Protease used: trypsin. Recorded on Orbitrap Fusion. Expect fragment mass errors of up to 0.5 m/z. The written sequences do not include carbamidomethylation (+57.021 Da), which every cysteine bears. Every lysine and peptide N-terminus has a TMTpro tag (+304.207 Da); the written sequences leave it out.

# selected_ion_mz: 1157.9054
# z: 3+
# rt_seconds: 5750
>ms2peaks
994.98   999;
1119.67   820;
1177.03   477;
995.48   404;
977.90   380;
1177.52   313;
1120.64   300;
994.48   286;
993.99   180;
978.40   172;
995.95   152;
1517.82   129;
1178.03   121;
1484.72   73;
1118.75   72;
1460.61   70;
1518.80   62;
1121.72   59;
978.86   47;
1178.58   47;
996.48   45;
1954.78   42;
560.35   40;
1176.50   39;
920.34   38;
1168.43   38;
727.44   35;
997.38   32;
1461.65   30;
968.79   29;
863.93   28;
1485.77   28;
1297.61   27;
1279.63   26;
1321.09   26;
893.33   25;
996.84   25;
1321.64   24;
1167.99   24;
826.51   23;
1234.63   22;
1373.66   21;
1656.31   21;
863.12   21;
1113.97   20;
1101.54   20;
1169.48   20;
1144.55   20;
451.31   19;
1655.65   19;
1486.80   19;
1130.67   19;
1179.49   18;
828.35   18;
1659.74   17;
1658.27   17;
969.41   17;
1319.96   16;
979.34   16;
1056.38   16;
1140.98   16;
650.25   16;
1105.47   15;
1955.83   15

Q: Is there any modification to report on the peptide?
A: Nope.

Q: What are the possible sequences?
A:
  ESELCSSSIYHQNDPWDPPVVFEK | 0.99

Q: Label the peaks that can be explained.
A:
mz,ion
1119.67,y7
1177.03,b17(2+)
977.90,b14(2+)
1120.64,y7+i
1517.82,y10
1460.61,b10
1518.80,y10+i
1954.78,b14
560.35,y7(2+)
920.34,b13(2+)
727.44,y3
1461.65,b10+i
1297.61,b9
1279.63,b9-18
1167.99,b17-18(2+)
826.51,y4
1234.63,y8
1101.54,y7-18
451.31,y1
650.25,b3
1955.83,b14+i

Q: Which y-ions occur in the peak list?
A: y1, y3, y4, y7, y8 and y10.

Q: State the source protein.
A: Amine oxidase (EGK_14339, G7MNG0), residues 633 to 656 (shared; other genes: 1).